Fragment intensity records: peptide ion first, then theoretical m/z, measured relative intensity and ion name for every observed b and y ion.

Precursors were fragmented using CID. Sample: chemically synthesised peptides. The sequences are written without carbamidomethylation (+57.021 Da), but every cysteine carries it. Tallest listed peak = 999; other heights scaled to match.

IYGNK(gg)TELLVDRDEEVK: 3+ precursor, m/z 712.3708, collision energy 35
246.181:60 "y2"
277.155:50 "b2"
334.176:10 "b3"
375.224:10 "y3"
388.201:40 "y6²⁺"
448.219:10 "b4"
495.249:20 "y8²⁺"
504.266:50 "y4"
551.791:30 "y9²⁺"
608.333:60 "y10²⁺"
619.293:40 "y5"
623.346:10 "b10²⁺"
672.854:30 "y11²⁺"
680.859:20 "b11²⁺"
690.357:50 "b5"
723.378:110 "y12²⁺"
775.394:30 "y6"
791.405:10 "b6"
816.423:70 "b13²⁺"
844.447:70 "y13²⁺"
890.421:20 "y7"
901.468:70 "y14²⁺"
920.447:20 "b7"
929.979:999 "y15²⁺"
945.466:130 "b15²⁺"
989.490:10 "y8"
995.000:80 "b16²⁺"
1011.511:140 "y16²⁺"
1033.531:10 "b8"

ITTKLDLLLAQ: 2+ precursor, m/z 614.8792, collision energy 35
215.139:272 "b2"
218.114:272 "y2"
316.187:272 "b3"
331.198:381 "y3"
444.282:236 "y4"
457.289:54 "y8²⁺"
506.326:127 "b9²⁺"
507.813:799 "y9²⁺"
541.845:200 "b10²⁺"
557.366:182 "y5"
558.337:345 "y10²⁺"
672.393:145 "y6"
785.477:327 "y7"
898.561:854 "b8"
913.572:509 "y8"
1011.645:854 "b9"
1014.619:890 "y9"
1082.682:999 "b10"

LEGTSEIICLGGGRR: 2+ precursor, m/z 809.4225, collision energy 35
243.134:10 "b2"
300.155:10 "b3"
444.745:10 "y8²⁺"
445.263:10 "y4"
488.235:10 "b5"
501.287:140 "y9²⁺"
502.284:30 "y5"
565.809:30 "y10²⁺"
609.325:50 "y11²⁺"
615.369:30 "y6"
617.278:20 "b6"
659.848:30 "y12²⁺"
688.359:999 "y13²⁺"
722.367:20 "b14²⁺"
730.362:30 "b7"
752.880:60 "y14²⁺"
775.399:50 "y7"
843.446:10 "b8"
888.483:40 "y8"
1001.567:30 "y9"
1003.477:10 "b9"
1443.726:80 "b14"

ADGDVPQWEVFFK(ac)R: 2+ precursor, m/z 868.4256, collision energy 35
345.224:30 "y2"
359.120:40 "b4"
458.188:140 "b5"
492.293:90 "y3"
639.361:430 "y4"
639.835:140 "y9²⁺"
683.299:30 "b7"
689.369:50 "y10²⁺"
738.430:100 "y5"
775.394:20 "y12²⁺"
832.907:20 "y13²⁺"
998.421:30 "b9"
1053.552:110 "y7"
1097.490:70 "b10"
1181.610:30 "y8"
1244.558:50 "b11"
1278.663:999 "y9"
1377.731:20 "y10"
1391.627:30 "b12"
1561.732:30 "b13"

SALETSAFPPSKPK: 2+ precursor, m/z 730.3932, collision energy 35
244.166:60 "y2"
272.160:30 "b3"
372.261:50 "y3"
400.737:10 "y7²⁺"
401.203:40 "b4"
436.255:10 "y8²⁺"
459.293:30 "y4"
479.771:40 "y9²⁺"
502.251:40 "b5"
530.295:80 "y10²⁺"
556.345:80 "y5"
589.283:20 "b6"
594.817:70 "y11²⁺"
608.814:60 "b12²⁺"
651.359:180 "y12²⁺"
653.398:999 "y6"
657.340:60 "b13²⁺"
660.320:90 "b7"
686.877:90 "y13²⁺"
800.466:310 "y7"
807.388:70 "b8"
871.504:170 "y8"
904.441:20 "b9"
958.536:230 "y9"
1001.494:20 "b10"
1059.583:190 "y10"
1088.526:20 "b11"
1188.626:50 "y11"
1216.621:30 "b12"
1313.674:30 "b13"

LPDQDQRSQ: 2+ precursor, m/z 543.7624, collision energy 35
211.144:30 "b2"
326.171:40 "b3"
390.210:80 "y3"
438.694:50 "y7²⁺"
454.230:60 "b4"
470.728:50 "b8²⁺"
487.220:999 "y8²⁺"
518.268:410 "y4"
569.257:290 "b5"
633.295:170 "y5"
697.315:30 "b6"
761.354:80 "y6"
853.416:20 "b7"
876.381:190 "y7"
940.448:30 "b8"
973.433:30 "y8"

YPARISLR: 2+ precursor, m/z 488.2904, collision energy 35
175.119:999 "y1"
244.663:46 "y4²⁺"
261.123:163 "b2"
288.203:209 "y2"
322.714:302 "y5²⁺"
332.160:116 "b3"
344.692:23 "b6²⁺"
358.232:302 "y6²⁺"
375.235:674 "y3"
401.235:116 "b7²⁺"
406.759:674 "y7²⁺"
601.346:349 "b5"
644.420:163 "y5"
688.378:256 "b6"
715.457:70 "y6"
801.462:929 "b7"
812.510:46 "y7"

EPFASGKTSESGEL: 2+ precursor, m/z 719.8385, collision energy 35
227.103:23 "b2"
261.145:23 "y2"
318.166:57 "y3"
374.171:11 "b3"
405.198:92 "y4"
409.706:23 "b8²⁺"
425.711:11 "y8²⁺"
445.208:69 "b4"
453.222:11 "b9²⁺"
454.222:23 "y9²⁺"
497.738:149 "y10²⁺"
532.240:115 "b5"
533.257:149 "y11²⁺"
534.241:184 "y5"
561.259:80 "b11²⁺"
589.262:207 "b6"
589.770:149 "b12²⁺"
606.791:161 "y12²⁺"
621.273:92 "y6"
654.291:999 "b13²⁺"
655.317:562 "y13²⁺"
850.415:57 "y8"
905.436:57 "b9"
907.437:448 "y9"
994.469:459 "y10"
1034.479:34 "b10"
1065.506:161 "y11"
1121.511:34 "b11"
1178.532:92 "b12"
1212.574:23 "y12"
1309.627:23 "y13"

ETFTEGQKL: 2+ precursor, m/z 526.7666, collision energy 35
223.142:16 "y4²⁺"
231.098:48 "b2"
260.197:190 "y2"
338.187:32 "y6²⁺"
378.166:32 "b3"
388.255:32 "y3"
411.721:206 "y7²⁺"
445.277:460 "y4"
461.219:999 "b8²⁺"
462.245:333 "y8²⁺"
479.214:16 "b4"
574.320:238 "y5"
608.256:16 "b5"
675.367:190 "y6"
793.336:127 "b7"
822.436:95 "y7"
921.431:95 "b8"

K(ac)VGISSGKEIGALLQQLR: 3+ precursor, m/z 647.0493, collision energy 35
270.181:90 "b2"
288.203:50 "y2"
327.203:40 "b3"
329.206:20 "y5²⁺"
385.748:30 "y6²⁺"
416.262:110 "y3"
440.287:90 "b4"
449.777:20 "y8²⁺"
464.759:40 "b9²⁺"
506.319:10 "y9²⁺"
521.301:50 "b10²⁺"
527.319:60 "b5"
544.320:380 "y4"
549.811:30 "b11²⁺"
570.840:30 "y10²⁺"
585.330:170 "b12²⁺"
614.351:20 "b6"
634.888:30 "y11²⁺"
657.404:350 "y5"
663.399:20 "y12²⁺"
698.414:230 "b14²⁺"
706.915:60 "y13²⁺"
750.431:280 "y14²⁺"
762.443:120 "b15²⁺"
770.488:110 "y6"
799.467:20 "b8"
806.973:50 "y15²⁺"
826.473:170 "b16²⁺"
835.483:999 "y16²⁺"
841.525:50 "y7"
883.015:180 "b17²⁺"
885.018:30 "y17²⁺"
898.547:180 "y8"
928.510:50 "b9"
1011.631:20 "y9"
1041.594:40 "b10"
1098.615:10 "b11"
1169.652:50 "b12"
1282.737:20 "b13"